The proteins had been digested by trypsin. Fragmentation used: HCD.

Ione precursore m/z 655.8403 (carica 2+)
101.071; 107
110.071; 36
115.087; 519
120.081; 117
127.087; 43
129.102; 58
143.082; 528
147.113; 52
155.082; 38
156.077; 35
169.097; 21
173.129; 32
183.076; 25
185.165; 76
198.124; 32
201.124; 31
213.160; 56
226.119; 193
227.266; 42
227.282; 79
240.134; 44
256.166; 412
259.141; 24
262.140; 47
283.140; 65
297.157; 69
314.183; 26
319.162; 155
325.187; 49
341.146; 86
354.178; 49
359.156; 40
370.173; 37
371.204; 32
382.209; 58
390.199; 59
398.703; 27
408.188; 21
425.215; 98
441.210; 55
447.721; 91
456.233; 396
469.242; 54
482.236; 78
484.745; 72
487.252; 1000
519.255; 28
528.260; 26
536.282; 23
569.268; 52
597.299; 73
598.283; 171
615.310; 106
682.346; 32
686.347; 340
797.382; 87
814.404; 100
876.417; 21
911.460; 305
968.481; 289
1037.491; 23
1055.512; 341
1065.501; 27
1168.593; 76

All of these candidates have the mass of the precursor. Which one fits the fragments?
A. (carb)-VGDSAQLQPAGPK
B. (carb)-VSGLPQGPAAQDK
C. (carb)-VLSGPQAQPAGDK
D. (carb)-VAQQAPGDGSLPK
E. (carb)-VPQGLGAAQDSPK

Chosen: C ((carb)-VLSGPQAQPAGDK).

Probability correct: 85%
Explained peaks: 101.071: imm. Q, 115.087: a1, 127.087: int. GP-CO, 129.102: y1-H2O, 143.082: b1, 147.113: y1, 155.082: int. GP, 169.097: int. PA, 173.129: int. LS-CO, 198.124: int. PQ-CO, 201.124: int. LS, 226.119: int. PQ, 256.166: b2, 262.140: y2, 283.140: int. GPQ, 297.157: int. PQA, 319.162: y3, 325.187: b3-H2O, 341.146: int. PAGD, 354.178: int. GPQA, 370.173: int. SGPQ, 382.209: b4-H2O, 390.199: y4, 398.703: y8-H2O++, 425.215: int. PQAQ, 447.721: y9-NH3++, 456.233: y9++, 469.242: y5-H2O, 484.745: y10++, 487.252: y5, 519.255: y11-H2O++, 528.260: y11++, 597.299: y6-H2O, 598.283: y6-NH3, 615.310: y6, 686.347: y7, 797.382: y8-NH3, 814.404: y8, 911.460: y9, 968.481: y10, 1055.512: y11, 1168.593: y12